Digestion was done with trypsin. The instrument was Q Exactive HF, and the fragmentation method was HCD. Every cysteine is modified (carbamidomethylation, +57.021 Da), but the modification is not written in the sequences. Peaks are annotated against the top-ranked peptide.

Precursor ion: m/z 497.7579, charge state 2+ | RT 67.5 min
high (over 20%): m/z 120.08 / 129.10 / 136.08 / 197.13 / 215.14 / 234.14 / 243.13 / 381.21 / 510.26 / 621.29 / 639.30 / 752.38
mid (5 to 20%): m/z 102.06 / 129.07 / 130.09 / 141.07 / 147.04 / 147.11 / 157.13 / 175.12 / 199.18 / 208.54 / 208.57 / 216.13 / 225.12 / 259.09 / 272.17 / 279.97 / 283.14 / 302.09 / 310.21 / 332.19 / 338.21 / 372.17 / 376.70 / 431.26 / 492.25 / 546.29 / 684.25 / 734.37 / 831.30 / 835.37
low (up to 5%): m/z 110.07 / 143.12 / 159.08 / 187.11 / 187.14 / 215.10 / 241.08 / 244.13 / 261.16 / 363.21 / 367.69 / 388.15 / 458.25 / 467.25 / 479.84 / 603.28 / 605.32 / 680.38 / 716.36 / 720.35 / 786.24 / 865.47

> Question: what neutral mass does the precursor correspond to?
In daltons, 993.501, from (m/z − 1.00728) × 2.

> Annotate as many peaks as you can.
y1 147.11
y2 234.14
y3 381.21
y4 510.26
y5 639.30
y6 752.38
y6++ 376.70
y7 865.47
b2 243.13
y1-H2O 129.10
y1-NH3 130.09
y2-H2O 216.13
y4-H2O 492.25
y5-H2O 621.29
y6-H2O 734.37
y6-H2O++ 367.69
b2-H2O 225.12
b3-H2O 338.21
b4-H2O 467.25
a1 102.06
a2 215.14
int(EE-H2O) 241.08
int(EE) 259.09
int(LEE) 372.17
F immonium 120.08

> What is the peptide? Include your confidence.
ELLEEFSK (0.99)

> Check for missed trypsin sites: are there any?
Count: 0.

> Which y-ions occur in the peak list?
y1, y2, y3, y4, y5, y6 and y7.